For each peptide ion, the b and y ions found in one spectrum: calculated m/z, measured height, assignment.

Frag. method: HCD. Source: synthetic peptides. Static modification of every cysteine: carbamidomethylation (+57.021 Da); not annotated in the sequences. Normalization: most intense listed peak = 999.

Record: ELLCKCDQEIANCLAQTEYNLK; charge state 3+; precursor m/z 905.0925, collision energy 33
- (966.49, 999) y8
- (537.30, 643) y4
- (767.39, 600) y6
- (243.13, 491) b2
- (895.45, 485) y7
- (1079.57, 399) y9
- (374.24, 323) y3
- (1176.50, 301) b9
- (147.11, 275) y1
- (588.75, 271) b9++
- (666.35, 264) y5
- (1239.60, 263) y10
- (260.20, 250) y2
- (919.40, 222) b7
- (1424.68, 208) y12
- (1353.65, 187) y11
- (1047.46, 164) b8
- (1289.59, 122) b10
- (356.22, 121) b3

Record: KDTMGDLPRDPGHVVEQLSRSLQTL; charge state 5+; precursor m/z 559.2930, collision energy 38
- (642.31, 999) b12++
- (132.10, 985) y1
- (710.84, 957) b13++
- (233.15, 773) y2
- (565.27, 730) b10++
- (474.23, 616) b13+++
- (648.27, 292) b6
- (244.13, 271) b2
- (507.25, 219) b14+++
- (760.37, 187) b14++
- (1129.53, 146) b10
- (583.29, 139) b16+++
- (773.72, 119) b21+++
- (540.27, 115) b15+++
- (744.71, 68) b20+++
- (874.43, 59) b16++
- (476.22, 55) b4
- (1016.55, 50) y18++
- (345.18, 48) b3
- (625.97, 47) b17+++
- (832.46, 44) y15++
- (809.90, 42) b15++

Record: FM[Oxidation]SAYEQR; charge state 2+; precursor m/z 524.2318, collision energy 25
- (753.35, 999) y6
- (295.11, 408) b2
- (595.28, 181) y4
- (450.70, 144) y7++
- (666.32, 135) y5
- (303.18, 93) y2
- (432.22, 77) y3
- (382.14, 62) b3
- (900.39, 59) y7
- (453.18, 33) b4
- (175.12, 27) y1
- (616.24, 10) b5
- (745.29, 7) b6
- (298.15, 4) y4++
- (873.34, 3) b7
- (377.18, 3) y6++

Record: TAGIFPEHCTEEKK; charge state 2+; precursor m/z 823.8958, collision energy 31
- (1157.53, 999) y9
- (230.11, 561) b3
- (343.20, 367) b4
- (1304.59, 358) y10
- (652.80, 339) y10++
- (579.27, 298) y9++
- (737.85, 215) y12++
- (275.21, 172) y2
- (147.11, 143) y1
- (931.43, 137) y7
- (794.37, 124) y6
- (490.27, 115) b5
- (173.09, 105) b2
- (1372.58, 90) b12
- (1060.47, 55) y8
- (1243.54, 36) b11
- (404.25, 26) y3

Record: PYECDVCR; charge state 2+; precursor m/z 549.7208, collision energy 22
- (838.32, 999) y6
- (261.12, 438) b2
- (709.28, 391) y5
- (1001.38, 358) y7
- (390.17, 236) b3
- (434.22, 166) y3
- (665.22, 126) b5
- (501.19, 120) y7++
- (335.15, 84) y2
- (175.12, 37) y1
- (764.29, 30) b6
- (419.66, 28) y6++
- (924.32, 24) b7

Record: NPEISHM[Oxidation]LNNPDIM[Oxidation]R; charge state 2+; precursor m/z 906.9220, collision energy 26
- (341.15, 999) b3
- (435.24, 929) y3
- (212.10, 858) b2
- (647.32, 652) y5
- (454.23, 583) b4
- (761.36, 581) y6
- (988.49, 397) y8
- (1166.53, 364) b10
- (541.26, 349) b5
- (1359.61, 348) y11
- (175.12, 328) y1
- (825.36, 263) b7
- (938.44, 253) b8
- (1135.52, 244) y9
- (1052.48, 222) b9

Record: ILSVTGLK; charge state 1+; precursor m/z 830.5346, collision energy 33
- (418.27, 999) y4
- (604.37, 551) y6
- (317.22, 517) y3
- (314.21, 343) b3
- (227.18, 284) b2
- (517.33, 238) y5
- (147.11, 191) y1
- (717.45, 153) y7
- (571.34, 151) b6
- (260.20, 114) y2
- (684.43, 57) b7
- (514.32, 46) b5
- (413.28, 25) b4